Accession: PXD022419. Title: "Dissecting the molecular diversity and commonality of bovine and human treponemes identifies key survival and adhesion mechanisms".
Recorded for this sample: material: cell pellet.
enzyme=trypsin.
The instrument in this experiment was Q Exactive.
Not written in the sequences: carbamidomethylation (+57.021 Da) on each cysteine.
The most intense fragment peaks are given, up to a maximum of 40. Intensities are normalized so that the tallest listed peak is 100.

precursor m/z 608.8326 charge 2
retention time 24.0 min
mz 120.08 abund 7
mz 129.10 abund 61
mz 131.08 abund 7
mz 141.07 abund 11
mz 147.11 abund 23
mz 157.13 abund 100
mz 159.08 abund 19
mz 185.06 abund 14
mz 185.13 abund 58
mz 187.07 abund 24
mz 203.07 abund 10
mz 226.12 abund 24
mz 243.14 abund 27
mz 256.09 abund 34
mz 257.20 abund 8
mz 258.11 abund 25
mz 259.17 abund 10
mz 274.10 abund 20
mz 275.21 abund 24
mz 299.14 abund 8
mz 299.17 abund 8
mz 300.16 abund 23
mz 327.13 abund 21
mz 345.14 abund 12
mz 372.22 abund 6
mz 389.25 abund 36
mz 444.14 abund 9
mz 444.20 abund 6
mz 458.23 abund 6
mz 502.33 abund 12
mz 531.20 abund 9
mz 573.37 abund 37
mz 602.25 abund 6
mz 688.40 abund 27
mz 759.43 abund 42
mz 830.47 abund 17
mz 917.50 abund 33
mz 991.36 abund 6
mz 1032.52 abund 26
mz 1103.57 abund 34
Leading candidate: IADSAADALNKK (confidence 0.99)
Calculated monoisotopic mass: 1215.6459 Da
Precursor error: +3.9 ppm
Cleavages seen: 11 of 11
Protein match: Uncharacterized protein (HMPREF9195_00692, A0AA87TGZ4)
Measured neutral mass: 1215.651 Da
Identified fragments: y1 = 147.11, y2 = 275.21, y3 = 389.25, y4 = 502.33, y5 = 573.37, y6 = 688.40, y7 = 759.43, y8 = 830.47, y9 = 917.50, y10 = 1032.52, y11 = 1103.57, b2 = 185.13, b3 = 300.16, b5 = 458.23, y1-H2O = 129.10, y2-H2O = 257.20, y3-NH3 = 372.22, a2 = 157.13, int. SA-CO = 131.08, int. SA-H2O = 141.07, int. SA = 159.08, int. DS-H2O = 185.06, int. AD = 187.07, int. DS = 203.07, int. NK = 243.14, int. ADS-H2O = 256.09, int. AAD = 258.11, int. ADS = 274.10, int. ALN = 299.17, int. ADSA = 345.14